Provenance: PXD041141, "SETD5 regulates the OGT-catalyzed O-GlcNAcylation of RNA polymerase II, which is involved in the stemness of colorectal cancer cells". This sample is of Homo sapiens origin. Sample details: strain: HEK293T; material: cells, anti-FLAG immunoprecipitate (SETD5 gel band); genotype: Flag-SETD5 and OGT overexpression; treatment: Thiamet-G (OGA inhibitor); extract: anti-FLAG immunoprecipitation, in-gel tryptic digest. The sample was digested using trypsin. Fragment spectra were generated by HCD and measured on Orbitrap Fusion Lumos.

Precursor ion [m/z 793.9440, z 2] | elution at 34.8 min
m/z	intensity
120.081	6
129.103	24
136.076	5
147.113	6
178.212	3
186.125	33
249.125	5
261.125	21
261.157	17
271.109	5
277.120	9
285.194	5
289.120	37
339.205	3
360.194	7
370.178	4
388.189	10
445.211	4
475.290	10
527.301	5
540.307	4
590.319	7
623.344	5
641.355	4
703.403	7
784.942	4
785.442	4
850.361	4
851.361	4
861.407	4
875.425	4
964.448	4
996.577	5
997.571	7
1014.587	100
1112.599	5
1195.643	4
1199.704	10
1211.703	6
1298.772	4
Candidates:
- AQVANLSSLLSELNK [fairly confident]
Mods: none
Elemental formula: C68H119N19O24
Calculated monoisotopic mass: 1585.8675 Da
Matched intensity: 19%
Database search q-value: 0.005
Source protein: Angiopoietin-related protein 7 (ANGPTL7, O43827)
Order not shown by the fragments: A1-L9, S11-L13
Fragment matches:
mz,ion
129.10,y1-H2O
147.11,y1
261.16,y2
590.32,y5
703.40,y6
784.94,precursor-H2O²⁺
785.44,precursor-NH3²⁺
997.57,b10
1195.64,b12-H2O